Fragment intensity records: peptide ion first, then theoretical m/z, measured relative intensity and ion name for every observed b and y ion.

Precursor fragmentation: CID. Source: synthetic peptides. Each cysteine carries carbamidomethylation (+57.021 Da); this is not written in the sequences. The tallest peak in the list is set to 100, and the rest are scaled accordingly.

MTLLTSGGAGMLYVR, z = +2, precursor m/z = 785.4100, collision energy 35
233.095, 1 = b2
274.187, 11 = y2
346.180, 10 = b3
405.221, 1 = y7++
437.251, 43 = y3
459.264, 13 = b4
462.242, 2 = y9++
550.335, 64 = y4
556.282, 4 = y11++
560.311, 15 = b5
612.824, 7 = y12++
647.343, 16 = b6
669.366, 24 = y13++
681.375, 19 = y5
704.365, 9 = b7
719.890, 8 = y14++
738.397, 83 = y6
761.386, 9 = b8
809.434, 22 = y7
832.423, 20 = b9
866.455, 41 = y8
889.445, 9 = b10
923.477, 75 = y9
1010.509, 100 = y10
1020.485, 16 = b11
1111.556, 96 = y11
1133.569, 25 = b12
1224.641, 18 = y12
1296.633, 13 = b13
1337.725, 3 = y13
1395.701, 11 = b14
1438.772, 1 = y14

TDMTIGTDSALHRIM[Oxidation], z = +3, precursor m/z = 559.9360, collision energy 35
166.053, 8 = y1
217.082, 9 = b2
218.123, 1 = y3++
279.137, 19 = y2
286.652, 1 = y4++
343.194, 1 = y5++
348.122, 4 = b3
422.229, 7 = y7++
435.238, 4 = y3
449.170, 7 = b4
479.742, 4 = y8++
530.266, 8 = y9++
558.777, 1 = y10++
572.297, 6 = y4
615.319, 29 = y11++
619.276, 1 = b6
622.285, 1 = b12++
665.843, 48 = y12++
685.381, 4 = y5
700.335, 2 = b13++
720.323, 1 = b7
731.363, 100 = y13++
756.419, 11 = y6
756.877, 11 = b14++
788.877, 7 = y14++
835.350, 1 = b8
843.451, 1 = y7
922.382, 1 = b9
958.477, 1 = y8
993.419, 1 = b10
1116.547, 1 = y10

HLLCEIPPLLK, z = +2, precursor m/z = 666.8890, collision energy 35
251.150, 32 = b2
260.197, 3 = y2
284.197, 1 = y5++
327.157, 1 = b5++
364.234, 7 = b3
373.281, 1 = y3
383.699, 1 = b6++
432.226, 5 = b7++
470.334, 5 = y4
480.752, 2 = b8++
485.276, 3 = y8++
524.265, 6 = b4
537.294, 2 = b9++
541.818, 7 = y9++
567.386, 67 = y5
593.836, 1 = b10++
598.360, 3 = y10++
653.308, 13 = b5
680.471, 14 = y6
766.392, 62 = b6
809.513, 10 = y7
863.444, 4 = b7
960.497, 1 = b8
969.544, 42 = y8
1073.581, 16 = b9
1082.628, 100 = y9
1186.665, 12 = b10
1195.712, 11 = y10

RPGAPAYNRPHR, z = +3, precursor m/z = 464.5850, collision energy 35
156.095, 1 = b3++
175.119, 60 = y1
205.119, 3 = y3++
240.140, 5 = b5++
254.161, 7 = b2
275.658, 3 = b6++
283.169, 27 = y4++
311.183, 3 = b3
312.178, 3 = y2
340.191, 4 = y5++
357.190, 5 = b7++
382.220, 16 = b4
409.231, 43 = y3
414.212, 5 = b8++
421.723, 5 = y6++
457.241, 4 = y7++
479.272, 4 = b5
492.262, 31 = b9++
541.286, 15 = y9++
550.310, 34 = b6
565.332, 6 = y4
569.797, 19 = y10++
618.323, 100 = y11++
679.375, 1 = y5
713.373, 9 = b7
827.416, 5 = b8
842.438, 1 = y6
913.475, 1 = y7
983.517, 1 = b9
1010.528, 1 = y8
1080.570, 1 = b10
1081.565, 1 = y9

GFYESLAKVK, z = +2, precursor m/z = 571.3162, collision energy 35
205.097, 6 = b2
246.181, 9 = y2
323.218, 11 = y6++
368.160, 13 = b3
374.276, 10 = y3
387.740, 2 = y7++
445.313, 23 = y4
469.271, 100 = y8++
497.203, 6 = b4
498.263, 2 = b9++
542.805, 11 = y9++
558.397, 18 = y5
584.235, 2 = b5
645.429, 80 = y6
697.319, 4 = b6
768.356, 8 = b7
774.472, 63 = y7
896.451, 4 = b8
937.535, 47 = y8
995.520, 27 = b9
1084.604, 1 = y9

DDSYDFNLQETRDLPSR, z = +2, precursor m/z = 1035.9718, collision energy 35
318.093, 1 = b3
359.204, 4 = y3
472.288, 34 = y4
481.157, 1 = b4
487.257, 1 = y8++
551.286, 1 = y9++
587.315, 3 = y5
596.183, 1 = b5
607.828, 1 = y10++
664.849, 2 = y11++
738.384, 63 = y12++
743.252, 2 = b6
743.416, 2 = y6
795.897, 3 = y13++
844.464, 7 = y7
856.874, 1 = b14++
857.295, 2 = b7
877.429, 1 = y14++
905.400, 1 = b15++
920.945, 100 = y15++
948.916, 2 = b16++
970.379, 4 = b8
973.506, 3 = y8
978.458, 61 = y16++
1098.438, 1 = b9
1101.565, 1 = y9
1214.649, 1 = y10
1227.480, 1 = b10
1328.692, 1 = y11
1475.760, 1 = y12
1484.629, 5 = b12
1590.787, 1 = y13
1599.656, 34 = b13
1712.740, 6 = b14
1753.850, 1 = y14
1809.793, 1 = b15
1896.825, 1 = b16

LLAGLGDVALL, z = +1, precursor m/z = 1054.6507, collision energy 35
316.223, 1 = y3
525.340, 4 = b6
530.318, 1 = y5
587.340, 1 = y6
640.366, 12 = b7
700.424, 2 = y7
739.435, 40 = b8
757.445, 11 = y8
810.472, 100 = b9
828.483, 15 = y9
923.556, 99 = b10
941.567, 1 = y10

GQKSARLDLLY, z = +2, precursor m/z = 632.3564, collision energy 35
182.081, 1 = y1
186.087, 1 = b2
295.165, 4 = y2
314.182, 1 = b3
371.222, 1 = b7++
401.214, 1 = b4
408.249, 1 = y3
428.735, 6 = b8++
472.251, 1 = b5
485.277, 19 = b9++
523.276, 1 = y4
539.816, 13 = y9++
541.819, 100 = b10++
628.353, 1 = b6
636.360, 1 = y5
741.437, 5 = b7
792.461, 2 = y6
856.464, 10 = b8
863.499, 4 = y7
950.531, 15 = y8
969.548, 10 = b9
1078.625, 5 = y9
1082.632, 5 = b10

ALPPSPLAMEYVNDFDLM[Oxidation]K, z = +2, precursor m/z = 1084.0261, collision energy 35
379.234, 1 = b4
407.232, 1 = y3
466.266, 1 = b5
522.259, 1 = y4
563.319, 1 = b6
645.290, 1 = y10++
669.328, 1 = y5
676.403, 1 = b7
746.328, 1 = y12++
747.440, 1 = b8
784.355, 1 = y6
802.870, 1 = y13++
878.480, 1 = b9
898.398, 1 = y7
943.439, 1 = y16++
991.966, 100 = y17++
997.466, 1 = y8
1007.523, 1 = b10
1048.508, 1 = y18++
1160.529, 1 = y9
1170.586, 1 = b11
1269.655, 1 = b12
1289.572, 1 = y10
1383.698, 1 = b13
1420.612, 1 = y11
1491.649, 1 = y12
1498.725, 1 = b14
1604.734, 1 = y13
1645.793, 1 = b15
1701.786, 1 = y14
1760.820, 1 = b16
1788.818, 1 = y15
1873.904, 1 = b17
1885.871, 1 = y16
1982.924, 1 = y17